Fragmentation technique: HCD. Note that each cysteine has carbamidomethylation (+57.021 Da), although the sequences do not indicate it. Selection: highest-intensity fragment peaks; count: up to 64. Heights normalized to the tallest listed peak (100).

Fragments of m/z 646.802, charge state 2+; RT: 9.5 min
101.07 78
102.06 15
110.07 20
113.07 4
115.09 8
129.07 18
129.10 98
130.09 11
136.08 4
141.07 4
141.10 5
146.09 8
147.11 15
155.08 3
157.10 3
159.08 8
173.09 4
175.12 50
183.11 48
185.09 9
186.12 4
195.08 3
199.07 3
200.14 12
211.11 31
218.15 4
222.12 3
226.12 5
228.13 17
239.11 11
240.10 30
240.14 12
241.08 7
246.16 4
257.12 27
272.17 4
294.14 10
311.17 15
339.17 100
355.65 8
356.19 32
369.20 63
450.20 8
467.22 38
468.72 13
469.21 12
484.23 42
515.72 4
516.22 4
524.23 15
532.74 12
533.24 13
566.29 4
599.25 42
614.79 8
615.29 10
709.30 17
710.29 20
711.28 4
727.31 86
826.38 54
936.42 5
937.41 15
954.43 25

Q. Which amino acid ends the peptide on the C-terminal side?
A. Arginine, written R.

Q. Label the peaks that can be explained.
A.
b3: 339.17
y6: 727.31
immonium Q: 101.07
y3: 369.20
y7: 826.38
y1: 175.12
a2: 183.11
y4: 484.23
y5: 599.25
b4: 467.22
int VQQ: 356.19
b2: 211.11
int QQ: 257.12
y8: 954.43
y6-NH3: 710.29
immonium H: 110.07
y6-H2O: 709.30
int VQ: 228.13
y8-NH3: 937.41
a3: 311.17
y9-NH3++: 533.24
y8-H2O++: 468.72
y8-NH3++: 469.21
y9-H2O++: 532.74
int VQ-CO: 200.14
y6-NH3++: 355.65
b4-NH3: 450.20
b5: 566.29

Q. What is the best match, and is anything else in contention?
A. (pyro)-QVQQVQDDGHR
Posterior probability: 0.99

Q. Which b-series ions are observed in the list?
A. b2, b3, b4 and b5.

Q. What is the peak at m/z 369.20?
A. m/z 369.20 = y3; the last 3 residues (GHR), charge 1+.

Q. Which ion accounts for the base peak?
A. m/z 339.17 is b3: the first 3 residues (QVQ), charge 1+.